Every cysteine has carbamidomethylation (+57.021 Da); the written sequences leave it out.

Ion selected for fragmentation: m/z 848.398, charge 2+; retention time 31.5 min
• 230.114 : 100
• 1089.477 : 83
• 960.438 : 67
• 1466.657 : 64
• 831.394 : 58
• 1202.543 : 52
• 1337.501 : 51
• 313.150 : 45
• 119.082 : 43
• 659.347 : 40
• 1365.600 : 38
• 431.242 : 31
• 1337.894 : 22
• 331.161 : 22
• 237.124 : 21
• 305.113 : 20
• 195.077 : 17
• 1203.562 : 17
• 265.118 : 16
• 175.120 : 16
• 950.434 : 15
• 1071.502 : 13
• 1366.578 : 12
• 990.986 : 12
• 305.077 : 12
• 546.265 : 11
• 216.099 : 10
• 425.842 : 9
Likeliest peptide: TQTYLEEGDLDNAAR 99%
PTMs: none; Formula: C70H110N20O29; Calculated mass: 1694.7748 Da; Share of listed intensity explained: 63%; Backbone bonds with an ion: 9 of 14; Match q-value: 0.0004; Measured neutral mass: 1694.781 Da; Order not shown by the fragments: T1-Q2, Y4-L5, G8-D9, N12-A14
Matched peaks: 175.120 is y(1) | 230.114 is b(2) | 237.124 is int TY-CO | 265.118 is int TY | 313.150 is b(3)-H2O | 331.161 is b(3) | 431.242 is y(4) | 546.265 is y(5) | 659.347 is y(6) | 831.394 is y(8) | 960.438 is y(9) | 1089.477 is y(10) | 1466.657 is y(13)

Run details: This sample is of Sordaria macrospora origin. Sample conditions: genotype: wild type; medium: SWG medium. Proteolysis: trypsin. The instrument was Q Exactive HF, and the fragmentation method was HCD.